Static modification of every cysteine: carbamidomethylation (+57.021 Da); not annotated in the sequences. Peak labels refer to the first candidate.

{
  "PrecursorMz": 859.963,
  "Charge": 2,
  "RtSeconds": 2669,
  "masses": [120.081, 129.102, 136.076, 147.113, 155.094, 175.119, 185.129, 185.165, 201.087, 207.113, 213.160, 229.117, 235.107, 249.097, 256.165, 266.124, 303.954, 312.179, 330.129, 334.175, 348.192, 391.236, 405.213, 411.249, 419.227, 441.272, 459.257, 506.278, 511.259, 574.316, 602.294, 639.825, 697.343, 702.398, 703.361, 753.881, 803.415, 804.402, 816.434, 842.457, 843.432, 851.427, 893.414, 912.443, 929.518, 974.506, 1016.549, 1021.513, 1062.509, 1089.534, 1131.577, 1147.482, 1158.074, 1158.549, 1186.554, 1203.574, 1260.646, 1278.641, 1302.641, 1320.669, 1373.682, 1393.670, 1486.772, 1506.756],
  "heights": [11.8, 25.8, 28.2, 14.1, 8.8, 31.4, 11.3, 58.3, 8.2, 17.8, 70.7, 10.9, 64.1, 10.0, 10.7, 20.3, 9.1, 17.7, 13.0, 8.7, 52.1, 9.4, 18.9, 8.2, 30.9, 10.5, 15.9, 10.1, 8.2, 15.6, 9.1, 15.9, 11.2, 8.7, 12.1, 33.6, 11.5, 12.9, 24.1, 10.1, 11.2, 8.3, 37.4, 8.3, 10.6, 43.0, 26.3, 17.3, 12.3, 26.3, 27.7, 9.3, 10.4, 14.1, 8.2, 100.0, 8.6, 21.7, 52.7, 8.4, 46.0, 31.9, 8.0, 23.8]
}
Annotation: 147.113 y1, 459.257 y4, 816.434 y7, 929.518 y8, 1016.549 y9, 1131.577 y10, 1278.641 y11, 639.825 y11++, 1393.670 y12, 697.343 y12++, 1506.756 y13, 753.881 y13++, 803.415 y14++, 213.160 b2, 441.272 b4, 703.361 b6, 129.102 y1-H2O, 185.165 a2, 120.081 Imm-F
Best match: IVIDFDSINSRPSQK, probability 0.99
Modified residues: none
Formula: C75H123N21O25
Share of listed intensity explained: 34%
Bonds covered: 10 of 14
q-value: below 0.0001
Protein match: Deoxycytidylate deaminase (DCTD, P32321)
Taxon: Homo sapiens
Neutral mass: 1717.911 Da
Order not fixed by the main ion series: N9-R11, P12-Q14
Apparently also in the isolation window: HQIQSYTCEIDALKGTNDSLMR [z=3] - 175.119 y1, 266.124 b2, 506.278 y4, 893.414 y8, 1021.513 y9, 1147.482 b9

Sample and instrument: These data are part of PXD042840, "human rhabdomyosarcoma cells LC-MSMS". Species of origin: Homo sapiens. The sample: strain: RD cell line; EV-A71 strain H; material: cells; medium: DMEM with 2% FBS; treatment: EV-A71 infection + vehicle (PBS); dose: MOI 0.01; time: 24 h. Proteins were subjected to digestion with trypsin. Instrument and fragmentation method: Q Exactive HF, HCD.